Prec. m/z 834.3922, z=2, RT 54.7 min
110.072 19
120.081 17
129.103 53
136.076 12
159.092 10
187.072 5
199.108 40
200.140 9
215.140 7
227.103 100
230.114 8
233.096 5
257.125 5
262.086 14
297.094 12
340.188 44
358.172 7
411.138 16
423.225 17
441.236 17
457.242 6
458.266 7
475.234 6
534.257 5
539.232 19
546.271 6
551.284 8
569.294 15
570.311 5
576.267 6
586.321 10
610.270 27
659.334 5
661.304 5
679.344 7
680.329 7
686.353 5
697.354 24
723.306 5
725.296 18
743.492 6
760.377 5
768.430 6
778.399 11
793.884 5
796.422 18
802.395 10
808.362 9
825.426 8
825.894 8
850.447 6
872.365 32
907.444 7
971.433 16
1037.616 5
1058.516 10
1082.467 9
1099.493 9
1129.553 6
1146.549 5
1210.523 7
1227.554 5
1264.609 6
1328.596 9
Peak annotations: 120.08 -> F immonium, 187.07 -> internal-DA, 199.11 -> a2, 200.14 -> internal-AK, 215.14 -> internal-LT, 227.10 -> b2, 230.11 -> internal-TQ, 233.10 -> y2-CH4SO, 257.13 -> internal-QQ, 297.09 -> y2, 340.19 -> b3, 358.17 -> internal-TQQ, 411.14 -> y3, 423.23 -> b4-H2O, 441.24 -> b4, 457.24 -> internal-TQQV, 475.23 -> y4-CH4SO, 539.23 -> y4, 546.27 -> y5-CH4SO, 551.28 -> b5-H2O, 569.29 -> b5, 610.27 -> y5, 679.34 -> b6-H2O, 680.33 -> b6-NH3, 686.35 -> b12++, 697.35 -> b6, 725.30 -> y6, 768.43 -> a7, 796.42 -> b7, 802.40 -> precursor-CH4SO++, 808.36 -> y7-CH4SO, 872.37 -> y7, 971.43 -> y8, 1058.52 -> b9, 1082.47 -> y9-NH3, 1099.49 -> y9, 1129.55 -> b10, 1210.52 -> y10-NH3, 1227.55 -> y10, 1264.61 -> y11-CH4SO, 1328.60 -> y11
Assignment: PELTQQVFDAKNMM[+15.9949], probability 0.60 / PELTQQVFDAKNM[+15.9949]M, probability 0.35
These differ only in where the modification sits.
Protein match: Tubulin beta chain (TUBB, P07437)

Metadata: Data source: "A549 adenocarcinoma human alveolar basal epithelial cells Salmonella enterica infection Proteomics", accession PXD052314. Species listed for the study: Escherichia coli and Homo sapiens. Experimental condition: strain: A549; material: cells. Digestion protocol: none (no protease). Instrument: Orbitrap Exploris 480; fragmentation: HCD.